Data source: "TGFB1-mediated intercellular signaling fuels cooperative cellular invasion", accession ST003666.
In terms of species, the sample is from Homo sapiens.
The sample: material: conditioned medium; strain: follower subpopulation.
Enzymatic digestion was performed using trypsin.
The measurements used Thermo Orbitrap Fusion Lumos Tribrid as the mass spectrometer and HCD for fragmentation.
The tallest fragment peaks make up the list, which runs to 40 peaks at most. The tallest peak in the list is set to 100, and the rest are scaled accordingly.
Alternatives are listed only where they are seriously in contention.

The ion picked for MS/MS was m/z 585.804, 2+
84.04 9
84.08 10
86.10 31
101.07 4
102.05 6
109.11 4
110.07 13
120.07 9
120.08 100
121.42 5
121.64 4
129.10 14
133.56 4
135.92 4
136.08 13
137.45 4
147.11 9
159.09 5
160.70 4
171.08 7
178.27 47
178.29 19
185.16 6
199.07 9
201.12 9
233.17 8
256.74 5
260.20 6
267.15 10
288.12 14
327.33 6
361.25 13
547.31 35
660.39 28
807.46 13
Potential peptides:
1. ESFFLGETLK (prob. 0.99)
Calculated monoisotopic mass: 1169.5968 Da; Cleavages seen: 6 of 9; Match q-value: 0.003; Source protein: Endoplasmic reticulum mannosyl-oligosaccharide 1,2-alpha-mannosidase (MAN1B1, Q9UKM7); Residues: 657-666; Specificity: one end was not made by the enzyme
Peak annotations:
| m/z | ion |
|---|---|
| 120.08 | Imm-F |
| 547.31 | y5 |
| 86.10 | Imm-L/I |
| 660.39 | y6 |
| 129.10 | y1-H2O |
| 288.12 | internal GET |
| 807.46 | y7 |
| 361.25 | y3 |
| 84.08 | Imm-K-NH3 |
| 147.11 | y1 |
| 84.04 | Imm-E-H2O |
| 199.07 | b2-H2O |
| 260.20 | y2 |
| 102.05 | a1 |